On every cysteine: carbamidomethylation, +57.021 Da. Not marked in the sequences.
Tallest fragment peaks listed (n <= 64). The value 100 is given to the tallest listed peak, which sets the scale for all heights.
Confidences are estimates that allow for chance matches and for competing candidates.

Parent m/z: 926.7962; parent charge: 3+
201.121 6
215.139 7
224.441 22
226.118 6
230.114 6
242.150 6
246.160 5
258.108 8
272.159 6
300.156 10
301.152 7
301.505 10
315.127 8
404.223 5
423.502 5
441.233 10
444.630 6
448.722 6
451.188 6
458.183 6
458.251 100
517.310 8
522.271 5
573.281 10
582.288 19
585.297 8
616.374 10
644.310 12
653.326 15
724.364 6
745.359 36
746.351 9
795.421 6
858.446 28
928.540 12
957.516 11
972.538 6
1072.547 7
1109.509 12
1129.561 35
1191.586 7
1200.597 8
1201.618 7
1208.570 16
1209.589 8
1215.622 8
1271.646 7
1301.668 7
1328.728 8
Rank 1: GGAPEGLAGQAAEVLGEAAGDVLTADPWR
Confidence: 99%
Modifications: none
Molecular formula: C120H188N34O42
Explained intensity: 66%
Neutral mass: 2777.367 Da
Residues whose order the peaks leave open: G1-L7, G9-E13, L15-E17, P27-R29
Fragment annotation: [(458.251, "y3"), (573.281, "y4"), (644.310, "y5"), (745.359, "y6"), (858.446, "y7"), (957.516, "y8"), (1072.547, "y9"), (1129.561, "y10"), (1200.597, "y11"), (1271.646, "y12"), (582.288, "b7"), (653.326, "b8"), (1109.509, "b13"), (1208.570, "b14"), (441.233, "y3-NH3"), (451.188, "b6-H2O"), (1191.586, "b14-NH3"), (215.139, "internal LT"), (226.118, "internal GAP"), (242.150, "internal GLA"), (258.108, "internal GEA"), (300.156, "internal EGL"), (315.127, "internal AAGD")]

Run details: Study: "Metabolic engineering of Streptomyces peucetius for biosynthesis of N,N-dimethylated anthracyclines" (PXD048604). organism=Streptomyces peucetius subsp. caesius. Peptides were produced with trypsin as the protease. Precursors were fragmented using HCD; instrument: Q Exactive HF.